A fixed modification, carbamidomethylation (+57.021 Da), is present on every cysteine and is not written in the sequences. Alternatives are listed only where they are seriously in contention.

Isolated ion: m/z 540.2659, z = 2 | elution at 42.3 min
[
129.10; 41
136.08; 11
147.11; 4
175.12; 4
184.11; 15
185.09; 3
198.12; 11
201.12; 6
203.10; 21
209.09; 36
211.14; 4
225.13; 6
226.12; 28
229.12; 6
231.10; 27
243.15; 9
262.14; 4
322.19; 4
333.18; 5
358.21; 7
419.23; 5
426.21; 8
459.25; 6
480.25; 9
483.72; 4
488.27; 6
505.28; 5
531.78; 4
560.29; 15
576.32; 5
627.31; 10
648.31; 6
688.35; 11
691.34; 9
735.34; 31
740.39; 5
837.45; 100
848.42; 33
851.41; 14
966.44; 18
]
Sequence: IDYQTHFR
P(correct): 0.99
Alternative assignments: none found
Chemical formula: C49H70N14O14; Explained intensity: 19%; Bond coverage: 7 of 7; Measured neutral mass: 1078.517 Da; Peptide ends: one end was not made by the enzyme; Order taken from the database: none
Fragment matches:
966.44  y7+
560.29  y4+
851.41  y6+
136.08  imm. Y
688.35  y5+
426.21  y6++
229.12  b2+
459.25  y3+
201.12  a2+
322.19  y2+
175.12  y1+
483.72  y7++

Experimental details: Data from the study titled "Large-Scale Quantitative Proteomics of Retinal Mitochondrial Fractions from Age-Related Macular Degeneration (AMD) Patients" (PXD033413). Origin (species): Homo sapiens. Conditions of this sample: material: retinal pigment epithelium, organelle-enriched fraction; clinical group: no AMD (Minnesota Grading System stage 1). Digest: trypsin. Which instrument? Orbitrap Fusion Lumos.